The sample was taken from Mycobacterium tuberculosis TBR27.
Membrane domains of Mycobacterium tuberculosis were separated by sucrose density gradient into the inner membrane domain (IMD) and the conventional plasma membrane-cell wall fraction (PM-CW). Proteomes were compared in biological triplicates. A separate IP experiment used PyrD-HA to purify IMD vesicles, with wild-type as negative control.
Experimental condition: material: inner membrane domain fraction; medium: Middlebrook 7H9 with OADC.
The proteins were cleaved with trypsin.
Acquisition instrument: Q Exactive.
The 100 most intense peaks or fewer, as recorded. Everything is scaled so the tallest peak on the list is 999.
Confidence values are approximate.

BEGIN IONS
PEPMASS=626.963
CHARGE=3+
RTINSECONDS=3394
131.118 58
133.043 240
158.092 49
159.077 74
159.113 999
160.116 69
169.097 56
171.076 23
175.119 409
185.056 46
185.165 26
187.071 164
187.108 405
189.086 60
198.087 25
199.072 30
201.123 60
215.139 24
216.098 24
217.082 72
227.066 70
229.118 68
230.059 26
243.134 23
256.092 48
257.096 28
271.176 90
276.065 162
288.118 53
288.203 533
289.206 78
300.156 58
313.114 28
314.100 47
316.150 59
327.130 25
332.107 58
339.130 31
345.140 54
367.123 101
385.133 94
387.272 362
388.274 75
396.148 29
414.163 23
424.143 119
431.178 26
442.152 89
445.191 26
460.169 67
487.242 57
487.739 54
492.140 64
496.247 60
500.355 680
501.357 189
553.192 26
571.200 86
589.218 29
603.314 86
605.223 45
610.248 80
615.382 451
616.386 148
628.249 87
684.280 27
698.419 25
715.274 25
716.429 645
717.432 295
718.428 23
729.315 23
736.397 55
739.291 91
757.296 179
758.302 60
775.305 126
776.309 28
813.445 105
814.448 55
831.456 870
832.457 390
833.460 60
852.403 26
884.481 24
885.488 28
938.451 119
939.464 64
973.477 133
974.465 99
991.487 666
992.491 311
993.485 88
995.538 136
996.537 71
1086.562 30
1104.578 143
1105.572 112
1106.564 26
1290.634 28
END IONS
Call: SVEDGTGELC(+57.02)DTDLVLR
Estimated probability: 0.99
Modifications: carbamidomethylation on C10 | Formula: C76H127N21O32S | Calculated monoisotopic mass: 1877.8677 Da | Share of listed intensity explained: 84% | Backbone bonds with an ion: 13 of 16 | Protein: Trans-acting enoyl reductase (Rv2953, P9WGV5) | Location: 158-174 | Species: Mycobacterium tuberculosis | Precursor neutral mass: 1877.867 Da | Order not shown by the fragments: S1-V2, G5-T6, G7-E8
What each peak is: y1 +R at 175.119 | y2 +L at 288.203 | y3 +V at 387.272 | y4 +L at 500.355 | y5 +D at 615.382 | y6 +T at 716.429 | y7 +D at 831.456 | y8 +C(+57.02) at 991.487 | y8(2+) at 496.247 | y9 +L at 1104.578 | y11 +GE at 1290.634 | b2 +SV at 187.108 | b3 +E at 316.150 | b4 +D at 431.178 | b8 at 775.305 | y1-NH3 at 158.092 | y2-NH3 at 271.176 | y6-H2O at 698.419 | y7-H2O at 813.445 | y8-H2O at 973.477 | y8-NH3 at 974.465 | y8-H2O(2+) at 487.242 | y9-H2O at 1086.562 | b2-H2O at 169.097 | b8-H2O at 757.296 | a2 at 159.113 | int. GT at 159.077 | int. GE at 187.071 | int. DT-CO at 189.086 | int. GTG-H2O at 198.087 | int. DT-H2O at 199.072 | int. VE-CO at 201.123 | int. EL-CO at 215.139 | int. GTG at 216.098 | int. DT at 217.082 | int. VE at 229.118 | int. EL at 243.134 | int. C(+57.02)D at 276.065 | int. TGE at 288.118 | int. GEL at 300.156 | int. DTD-H2O at 314.100 | int. DTD at 332.107 | int. GTGE at 345.140 | int. DTDL at 445.191 | int. C(+57.02)DTD at 492.140 | C(cam) immonium at 133.043 | a2 iso1 at 160.116 | y2 iso1 at 289.206 | y3 iso1 at 388.274 | y8-H2O(2+) iso1 at 487.739 | y4 iso1 at 501.357 | y5 iso1 at 616.386 | y6 iso1 at 717.432 | y6 iso2 at 718.428 | b8-H2O iso1 at 758.302 | b8 iso1 at 776.309 | y7-H2O iso1 at 814.448 | y7 iso1 at 832.457 | y7 iso2 at 833.460 | y8 iso1 at 992.491 | y8 iso2 at 993.485 | y9 iso1 at 1105.572 | y9 iso2 at 1106.564